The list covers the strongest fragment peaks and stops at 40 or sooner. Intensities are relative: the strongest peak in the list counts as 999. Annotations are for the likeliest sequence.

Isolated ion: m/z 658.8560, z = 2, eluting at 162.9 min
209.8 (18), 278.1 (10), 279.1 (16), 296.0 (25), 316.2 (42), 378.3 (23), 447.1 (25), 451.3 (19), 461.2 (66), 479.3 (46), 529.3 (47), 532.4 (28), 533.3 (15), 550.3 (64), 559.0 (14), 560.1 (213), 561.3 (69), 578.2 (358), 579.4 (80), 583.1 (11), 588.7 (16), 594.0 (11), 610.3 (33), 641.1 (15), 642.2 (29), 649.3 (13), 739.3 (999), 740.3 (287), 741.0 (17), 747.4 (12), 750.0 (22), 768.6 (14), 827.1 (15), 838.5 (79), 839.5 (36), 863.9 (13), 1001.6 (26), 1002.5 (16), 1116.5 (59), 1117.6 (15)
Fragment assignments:
- y5, 529.3
- y6 +L, 642.2
- y7 +P, 739.3
- y8 +V, 838.5
- y9 +Y, 1001.6
- y10 +D, 1116.5
- b3 +SLD, 316.2
- b4 +Y, 479.3
- b5 +V, 578.2
- b4-H2O, 461.2
- b5-H2O, 560.1
- a5, 550.3
- b5-H2O isotope, 561.3
- b5 isotope, 579.4
- y7 isotope, 740.3
- y8 isotope, 839.5
- y9 isotope, 1002.5
- y10 isotope, 1117.6
Possible identities:
1. SLDYVPLPDAVK - very strong, 99%
Molecular formula: C61H97N13O19 | Explained intensity: 87% | Bond coverage: 6 of 11 | Measured neutral mass: 1315.697 Da | Residues the ladder does not order: S1-L2, P8-K12

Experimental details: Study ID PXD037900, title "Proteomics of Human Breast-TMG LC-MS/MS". Triton X-100 decellularization, freeze-drying; urea/ProteaseMAX solubilization, DTT/chloroacetamide, trypsin/LysC digestion, C18 SPE cleanup; nanoLC (PepMap C18) on LTQ-Orbitrap Elite, data-dependent MS/MS. The sample: organism: Homo sapiens; material: decellularized breast tissue extracellular matrix; method: nanoLC-MS/MS, LTQ-Orbitrap Elite. For digestion, trypsin was used. Fragmentation type: CID. Low-resolution MS/MS; allow 0.5 m/z on fragment masses.